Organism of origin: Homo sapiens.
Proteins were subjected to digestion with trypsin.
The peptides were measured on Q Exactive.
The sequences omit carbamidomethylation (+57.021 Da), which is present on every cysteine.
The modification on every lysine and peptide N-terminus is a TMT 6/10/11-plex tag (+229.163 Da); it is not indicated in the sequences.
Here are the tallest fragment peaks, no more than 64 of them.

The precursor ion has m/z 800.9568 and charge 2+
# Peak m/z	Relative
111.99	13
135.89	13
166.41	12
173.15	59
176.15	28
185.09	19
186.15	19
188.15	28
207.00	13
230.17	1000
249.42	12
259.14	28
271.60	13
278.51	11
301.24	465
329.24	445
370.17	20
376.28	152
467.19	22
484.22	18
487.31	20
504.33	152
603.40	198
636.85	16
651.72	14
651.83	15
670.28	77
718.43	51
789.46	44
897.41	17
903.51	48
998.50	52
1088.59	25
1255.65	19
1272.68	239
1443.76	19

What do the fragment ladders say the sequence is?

Precursor (2+) at m/z 800.9568: neutral mass 1599.899 Da.

The y ions, taken from the C-terminus, build up from water plus a proton (19.018):
y1 376.28: +357.26 = K(+229.16)
y2 504.33: +128.05 = Q
y3 603.40: +99.07 = V
y4 718.43: +115.03 = D
y5 789.46: +71.03 = A
y6 903.51: +114.05 = N
y8 1088.59: +185.08 = a gap that could be A + N, or G + Q
y10 1272.68: +184.09 = a gap that could be P + S
Between the last y ion and the whole peptide (MH+): 328.23 = V with the terminal +229.16

b ladder from the N-terminus, baseline proton = 1.007:
b1 329.24: +328.23 = V with the terminal +229.16
b? 998.50: +669.26 = unidentified residues
The last b ion falls 584.40 short of MH+ minus water, which corresponds to unidentified residues

That gives V<gap 184.09><gap 185.08>NADVQK; these steps do not settle the rest.

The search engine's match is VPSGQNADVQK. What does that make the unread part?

Gap 184.09 -> PS (184.085)
Gap 185.08 -> GQ (185.080)
The peptide's calculated mass is 1599.899 Da.

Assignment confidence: 0.99
Fragment annotation: 230.17 intact tag; 301.24 a1; 329.24 b1; 370.17 internal PSGQ; 376.28 y1; 484.22 internal PSGQN; 487.31 y2-17; 504.33 y2; 603.40 y3; 636.85 y10(2+); 718.43 y4; 789.46 y5; 903.51 y6; 998.50 b8; 1088.59 y8; 1255.65 y10-17; 1272.68 y10